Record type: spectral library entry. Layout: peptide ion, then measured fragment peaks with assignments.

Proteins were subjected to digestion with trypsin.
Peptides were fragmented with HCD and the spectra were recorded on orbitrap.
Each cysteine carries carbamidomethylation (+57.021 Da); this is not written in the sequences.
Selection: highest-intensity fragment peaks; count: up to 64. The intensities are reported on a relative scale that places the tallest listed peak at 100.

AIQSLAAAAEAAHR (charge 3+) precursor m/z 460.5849
MZ=120.081 I=23, MZ=129.102 I=20, MZ=130.086 I=7,
MZ=136.075 I=8, MZ=143.081 I=6, MZ=143.118 I=97,
MZ=147.113 I=11, MZ=157.134 I=82 id=a2, MZ=169.097 I=6,
MZ=171.113 I=98, MZ=173.129 I=12, MZ=175.119 I=14 id=y1,
MZ=185.129 I=15 id=b2, MZ=185.164 I=23, MZ=186.087 I=18,
MZ=187.108 I=43, MZ=201.123 I=16, MZ=213.160 I=12,
MZ=215.103 I=11, MZ=216.099 I=12, MZ=219.149 I=21,
MZ=225.160 I=11, MZ=226.119 I=7, MZ=226.455 I=14,
MZ=240.135 I=7, MZ=247.144 I=12, MZ=270.181 I=15,
MZ=272.160 I=9 id=internal SLA, MZ=318.182 I=12, MZ=327.670 I=10 id=y6++,
MZ=333.178 I=37, MZ=359.029 I=18, MZ=363.187 I=13 id=y7++,
MZ=383.203 I=11, MZ=389.217 I=8, MZ=398.707 I=7 id=y8++,
MZ=429.090 I=16, MZ=432.245 I=35, MZ=434.223 I=6 id=y9++,
MZ=454.249 I=25 id=y4, MZ=503.284 I=48, MZ=534.284 I=8 id=y11++,
MZ=583.300 I=18 id=y5, MZ=589.311 I=8 id=y12-H2O++, MZ=589.802 I=22 id=y12-NH3++,
MZ=592.320 I=10, MZ=599.330 I=8, MZ=607.848 I=21,
MZ=616.378 I=7, MZ=650.351 I=100, MZ=654.331 I=32 id=y6,
MZ=663.359 I=7, MZ=672.373 I=16, MZ=703.401 I=6,
MZ=704.403 I=11, MZ=705.399 I=24, MZ=721.898 I=6,
MZ=722.407 I=7, MZ=725.364 I=36 id=y7, MZ=749.417 I=85,
MZ=796.404 I=37 id=y8, MZ=820.456 I=59, MZ=867.440 I=31 id=y9,
MZ=980.529 I=7 id=y10
Conf.: very high, 99%